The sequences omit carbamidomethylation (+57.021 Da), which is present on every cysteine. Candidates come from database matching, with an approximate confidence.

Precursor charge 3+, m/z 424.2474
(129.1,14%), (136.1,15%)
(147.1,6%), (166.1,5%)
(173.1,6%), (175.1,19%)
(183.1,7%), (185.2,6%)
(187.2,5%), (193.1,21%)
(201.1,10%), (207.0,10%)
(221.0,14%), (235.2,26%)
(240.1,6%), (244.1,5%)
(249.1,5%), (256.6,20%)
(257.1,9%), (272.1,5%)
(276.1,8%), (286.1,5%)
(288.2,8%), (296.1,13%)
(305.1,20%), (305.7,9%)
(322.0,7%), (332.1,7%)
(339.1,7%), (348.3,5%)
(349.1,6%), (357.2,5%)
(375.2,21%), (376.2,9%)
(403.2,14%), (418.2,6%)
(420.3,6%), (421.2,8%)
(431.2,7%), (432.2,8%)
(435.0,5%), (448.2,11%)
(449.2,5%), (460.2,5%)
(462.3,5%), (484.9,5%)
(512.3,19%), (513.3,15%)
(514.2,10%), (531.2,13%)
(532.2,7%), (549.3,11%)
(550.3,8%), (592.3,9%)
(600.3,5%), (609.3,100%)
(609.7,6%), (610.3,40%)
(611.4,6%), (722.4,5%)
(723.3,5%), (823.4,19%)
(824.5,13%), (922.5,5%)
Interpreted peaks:
  175.1 y1+
  288.2 y2+
  375.2 y3+
  512.3 y4+
  256.6 y4++
  609.3 y5+
  305.1 y5++
  722.4 y6+
  823.4 y7+
  922.5 y8+
  349.1 b3+
  448.2 b4+
  549.3 b5+
  357.2 y3-H2O+
  592.3 y5-NH3+
  296.1 y5-H2O++
  403.2 y7-H2O++
  431.2 b4-NH3+
  531.2 b5-H2O+
  136.1 Imm-Y
  824.5 y7+ M+1
Sequence: KGYVTIPHSLR, probability 99%
Modified residues: none
Formula: C58H95N17O15
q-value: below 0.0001
Protein's organism: Trichodesmium erythraeum
Order not shown by the fragments: K1-Y3

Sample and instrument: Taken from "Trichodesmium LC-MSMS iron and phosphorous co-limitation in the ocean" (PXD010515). The biological source of the sample is Trichodesmium erythraeum IMS101. Conditions of this sample: strain: IMS101. Proteolysis was carried out with trypsin. Recorded on Orbitrap Fusion. MS2 resolution: low (0.5 m/z tolerance).